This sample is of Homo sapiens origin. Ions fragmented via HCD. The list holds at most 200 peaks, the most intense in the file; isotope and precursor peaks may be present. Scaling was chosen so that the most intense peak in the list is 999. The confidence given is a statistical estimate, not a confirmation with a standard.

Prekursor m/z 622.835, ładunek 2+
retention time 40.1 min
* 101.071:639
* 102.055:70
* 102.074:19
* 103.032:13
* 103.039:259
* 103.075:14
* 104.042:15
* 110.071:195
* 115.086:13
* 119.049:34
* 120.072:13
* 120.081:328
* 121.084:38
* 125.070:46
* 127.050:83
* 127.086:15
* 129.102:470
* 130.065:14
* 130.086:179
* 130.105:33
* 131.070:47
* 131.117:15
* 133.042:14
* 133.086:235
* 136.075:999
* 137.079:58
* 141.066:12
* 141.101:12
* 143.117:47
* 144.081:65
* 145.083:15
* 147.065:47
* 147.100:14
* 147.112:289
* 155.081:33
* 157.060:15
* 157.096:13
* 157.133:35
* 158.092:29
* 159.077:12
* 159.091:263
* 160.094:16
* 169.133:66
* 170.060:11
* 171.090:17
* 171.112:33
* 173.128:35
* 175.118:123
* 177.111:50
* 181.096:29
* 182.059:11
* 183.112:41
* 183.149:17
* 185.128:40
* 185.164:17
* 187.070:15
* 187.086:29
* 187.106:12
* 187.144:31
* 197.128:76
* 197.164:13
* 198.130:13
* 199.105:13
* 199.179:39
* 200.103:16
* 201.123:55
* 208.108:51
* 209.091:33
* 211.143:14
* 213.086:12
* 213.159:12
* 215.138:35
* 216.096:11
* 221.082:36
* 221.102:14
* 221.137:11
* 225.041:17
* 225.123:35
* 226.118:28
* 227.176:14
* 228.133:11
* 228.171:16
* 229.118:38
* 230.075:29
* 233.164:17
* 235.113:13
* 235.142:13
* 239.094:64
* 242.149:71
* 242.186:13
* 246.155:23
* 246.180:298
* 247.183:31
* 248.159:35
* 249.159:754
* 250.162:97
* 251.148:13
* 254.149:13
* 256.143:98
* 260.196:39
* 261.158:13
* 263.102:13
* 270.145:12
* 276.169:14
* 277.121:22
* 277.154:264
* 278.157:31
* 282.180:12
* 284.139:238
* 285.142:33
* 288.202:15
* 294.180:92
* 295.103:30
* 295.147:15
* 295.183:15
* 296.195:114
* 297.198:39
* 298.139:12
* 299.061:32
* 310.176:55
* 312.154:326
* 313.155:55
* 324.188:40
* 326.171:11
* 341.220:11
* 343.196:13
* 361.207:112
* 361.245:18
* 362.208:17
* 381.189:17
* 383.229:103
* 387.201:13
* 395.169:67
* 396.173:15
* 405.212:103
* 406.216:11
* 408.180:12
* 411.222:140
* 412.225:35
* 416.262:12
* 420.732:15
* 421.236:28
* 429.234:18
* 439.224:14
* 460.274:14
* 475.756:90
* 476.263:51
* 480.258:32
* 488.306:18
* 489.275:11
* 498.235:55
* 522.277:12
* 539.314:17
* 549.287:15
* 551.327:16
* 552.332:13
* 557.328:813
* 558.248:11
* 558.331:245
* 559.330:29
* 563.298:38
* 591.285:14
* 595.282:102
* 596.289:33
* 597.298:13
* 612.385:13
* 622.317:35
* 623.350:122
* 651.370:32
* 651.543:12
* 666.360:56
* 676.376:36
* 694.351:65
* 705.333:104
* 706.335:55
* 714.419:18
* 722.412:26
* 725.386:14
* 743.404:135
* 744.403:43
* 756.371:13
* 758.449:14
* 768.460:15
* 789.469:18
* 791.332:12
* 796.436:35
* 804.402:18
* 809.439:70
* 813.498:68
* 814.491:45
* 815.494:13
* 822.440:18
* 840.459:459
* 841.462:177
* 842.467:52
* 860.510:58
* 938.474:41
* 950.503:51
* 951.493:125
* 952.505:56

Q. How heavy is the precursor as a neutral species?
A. Result 1243.655 Da; calc: (m/z − 1.00728) × 2.

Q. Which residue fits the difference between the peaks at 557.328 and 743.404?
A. Spacing 186.076 -> tryptophan (W), residue mass 186.079.

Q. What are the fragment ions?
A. 101.07 Imm-Q, 102.07 Imm-Q isotope, 129.10 y1-H2O, 130.09 y1-NH3, 130.11 y1-H2O isotope, 136.08 Imm-Y, 137.08 Imm-Y isotope, 147.11 y1, 159.09 Imm-W, 160.09 Imm-W isotope, 169.13 int PV-CO, 197.13 int PV, 198.13 int PV isotope, 226.12 int QP, 228.17 y2-H2O, 242.15 int LQ, 246.18 y2, 247.18 y2 isotope, 249.16 a2, 250.16 a2 isotope, 256.14 int PW-CO, 277.15 b2, 278.16 b2 isotope, 284.14 int PW, 285.14 int PW isotope, 312.15 int PVD, 313.16 int PVD isotope, 343.20 y3-H2O, 361.21 y3, 362.21 y3 isotope, 381.19 int PWP, 387.20 b3-H2O, 405.21 b3, 406.22 b3 isotope, 411.22 int PVDV, 412.23 int PVDV isotope, 420.73 y7 2+, 460.27 y4, 475.76 y8-H2O 2+, 476.26 y8-H2O 2+ isotope, 480.26 int PWPV, 498.24 int WPVD, 539.31 y5-H2O, 557.33 y5, 558.33 y5 isotope, 559.33 y5 2nd isotope, 595.28 int PWPVD, 596.29 int PWPVD isotope, 694.35 int PWPVDV, 743.40 y6, 744.40 y6 isotope, 822.44 y7-H2O, 840.46 y7, 841.46 y7 isotope, 842.47 y7 2nd isotope, 950.50 y8-H2O, 951.49 y8-NH3

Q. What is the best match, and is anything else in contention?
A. YLQPWPVDVK, 99%

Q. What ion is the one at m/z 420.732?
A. m/z: 420.732 | Ion: y7 2+ | Description: the last 7 residues (PWPVDVK), charge 2+

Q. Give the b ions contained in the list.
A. b2 and b3.